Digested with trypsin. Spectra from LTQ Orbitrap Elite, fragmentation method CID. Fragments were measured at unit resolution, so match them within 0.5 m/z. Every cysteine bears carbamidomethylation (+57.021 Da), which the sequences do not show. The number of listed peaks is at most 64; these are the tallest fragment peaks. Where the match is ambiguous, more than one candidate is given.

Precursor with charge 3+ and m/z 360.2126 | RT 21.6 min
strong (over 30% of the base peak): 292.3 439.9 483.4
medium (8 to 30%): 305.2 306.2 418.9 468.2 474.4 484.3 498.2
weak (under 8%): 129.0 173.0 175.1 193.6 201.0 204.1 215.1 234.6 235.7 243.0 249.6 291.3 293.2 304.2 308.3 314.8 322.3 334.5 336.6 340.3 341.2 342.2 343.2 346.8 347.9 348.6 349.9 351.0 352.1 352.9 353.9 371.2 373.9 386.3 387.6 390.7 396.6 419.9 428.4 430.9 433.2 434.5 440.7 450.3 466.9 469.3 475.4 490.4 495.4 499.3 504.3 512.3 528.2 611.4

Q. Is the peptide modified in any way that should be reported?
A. No modification to report.

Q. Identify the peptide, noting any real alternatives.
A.
#1 IERVIYTGK, 0.99

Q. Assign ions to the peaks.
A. 204.1 [y2], 215.1 [a2], 305.2 [y3], 306.2 [b5^2], 371.2 [a3], 418.9 [y7^2], 468.2 [y4], 469.3 [y4 M+1], 474.4 [y8-H2O^2], 483.4 [y8^2], 498.2 [b4], 499.3 [b4 M+1], 611.4 [b5]

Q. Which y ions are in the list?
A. y2, y3, y4, y7 and y8.